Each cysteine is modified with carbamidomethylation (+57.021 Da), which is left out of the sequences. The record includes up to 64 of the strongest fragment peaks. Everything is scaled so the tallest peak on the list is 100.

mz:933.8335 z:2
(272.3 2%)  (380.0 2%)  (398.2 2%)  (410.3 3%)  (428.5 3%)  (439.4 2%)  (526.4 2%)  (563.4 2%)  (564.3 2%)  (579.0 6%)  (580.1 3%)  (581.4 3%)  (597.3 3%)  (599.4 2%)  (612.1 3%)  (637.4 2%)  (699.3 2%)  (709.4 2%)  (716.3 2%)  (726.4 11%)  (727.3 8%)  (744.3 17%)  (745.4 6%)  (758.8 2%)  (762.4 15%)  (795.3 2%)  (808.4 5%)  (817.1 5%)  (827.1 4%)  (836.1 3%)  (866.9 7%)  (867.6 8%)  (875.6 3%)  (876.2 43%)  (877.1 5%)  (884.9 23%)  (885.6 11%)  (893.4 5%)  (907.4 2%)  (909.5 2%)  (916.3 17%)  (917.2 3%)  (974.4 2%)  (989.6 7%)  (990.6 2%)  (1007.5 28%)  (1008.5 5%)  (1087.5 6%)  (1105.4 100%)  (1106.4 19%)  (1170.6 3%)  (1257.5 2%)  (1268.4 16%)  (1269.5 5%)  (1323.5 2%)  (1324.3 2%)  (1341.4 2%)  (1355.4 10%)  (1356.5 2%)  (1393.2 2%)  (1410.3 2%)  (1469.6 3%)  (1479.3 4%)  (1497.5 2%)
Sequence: FSYNSYPDS[Phospho]AESS[Phospho]PR [0.85]; alternatively FSYNSYPDS[Phospho]AES[Phospho]SPR [0.15]
Same sequence; the site is what is uncertain.
Chemical formula: C74H105N19O34P2; Bond coverage: 9 of 14; Precursor neutral mass: 1865.652 Da
Assigned peaks under the best match: 272.3 = y2, 428.5 = y4-H3PO4, 439.4 = y3, 526.4 = y4, 581.4 = b5-H2O, 599.4 = b5, 637.4 = y5-H2O, 709.4 = y6-NH3, 726.4 = y6, 744.3 = b6-H2O, 762.4 = b6, 795.3 = y7-H3PO4, 876.2 = y7-NH3, 877.1 = y7-NH3 M+1, 884.9 = prec-H3PO4 2+, 893.4 = y7, 974.4 = b8, 1007.5 = y9-H3PO4, 1087.5 = y9-H2O, 1105.4 = y9, 1106.4 = y9 M+1, 1170.6 = y10-H3PO4, 1257.5 = y11-H3PO4, 1268.4 = y10, 1269.5 = y10 M+1, 1323.5 = b11-H2O, 1324.3 = b11-H2O M+1, 1341.4 = b11, 1355.4 = y11, 1356.5 = y11 M+1, 1469.6 = y12, 1497.5 = b13-H3PO4

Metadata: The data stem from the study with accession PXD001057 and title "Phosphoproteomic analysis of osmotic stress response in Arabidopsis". This sample is of Arabidopsis thaliana origin. Seedlings grown in liquid culture 10 d with 14N or 15N nitrogen; mixed 1:1 (treated/control); soluble proteins methanol/chloroform precipitated, trypsin digested, SCX fractionated, TiO2 phosphopeptide enrichment, LC-MS/MS on LTQ Orbitrap. Sample details: strain: Columbia-0; genotype: wild type; time: 10 d growth, 5 min treatment; medium: modified Murashige and Skoog liquid medium with 1% sucrose; extract: soluble fraction, phosphopeptides enriched by TiO2; fraction: SCX fraction 3. The experiment used LTQ Orbitrap as its mass spectrometer. Fragment m/z values are accurate only to about 0.5.